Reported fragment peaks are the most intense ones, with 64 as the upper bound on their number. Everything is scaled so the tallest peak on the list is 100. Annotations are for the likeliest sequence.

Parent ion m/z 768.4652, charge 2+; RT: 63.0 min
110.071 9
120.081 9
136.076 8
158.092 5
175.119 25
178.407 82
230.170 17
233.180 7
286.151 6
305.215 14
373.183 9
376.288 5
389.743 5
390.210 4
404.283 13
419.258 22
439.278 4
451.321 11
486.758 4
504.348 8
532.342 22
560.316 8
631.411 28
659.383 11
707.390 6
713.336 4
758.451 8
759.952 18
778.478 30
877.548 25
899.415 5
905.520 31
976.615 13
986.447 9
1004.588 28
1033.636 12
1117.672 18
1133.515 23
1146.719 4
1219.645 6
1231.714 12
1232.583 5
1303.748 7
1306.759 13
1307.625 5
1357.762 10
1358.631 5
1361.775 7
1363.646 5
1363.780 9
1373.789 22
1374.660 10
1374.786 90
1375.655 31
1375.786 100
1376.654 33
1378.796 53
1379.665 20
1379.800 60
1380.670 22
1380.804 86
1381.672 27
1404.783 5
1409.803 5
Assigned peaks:
m/z 120.08: imm. F
m/z 158.09: y1-NH3
m/z 175.12: y1
m/z 286.15: y2-NH3
m/z 305.22: whole tag
m/z 373.18: y3-NH3
m/z 390.21: y3
m/z 419.26: b1
m/z 504.35: a2
m/z 532.34: b2
m/z 560.32: y5
m/z 631.41: b3
m/z 659.38: y6
m/z 758.45: y7
m/z 759.95: prec-NH3++
m/z 778.48: b4
m/z 877.55: b5
m/z 905.52: y8
m/z 976.62: b6
m/z 1004.59: y9
m/z 1033.64: b7
m/z 1117.67: y10
m/z 1146.72: b8
Likeliest peptide: (+304.21)-NLVFVVGLSQR
Probability correct: 99%
Modified residues: a TMTpro tag on the N-terminus | Calculated mass: 1534.9156 Da | Error: +0.2 ppm | Explained intensity: 29% | Organism: Homo sapiens
Probably co-isolated: (+304.21)-VFSWGFGGYGR, 2+, precursor 768.90. Ions: y7 713.34, y8 899.42, y9 986.45, y10 1133.52

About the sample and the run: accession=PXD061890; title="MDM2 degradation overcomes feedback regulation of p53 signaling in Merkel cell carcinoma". The origin of the sample is Homo sapiens. Peptides were generated by digestion with trypsin. The spectra come from Orbitrap Fusion Lumos, and fragmentation was by HCD.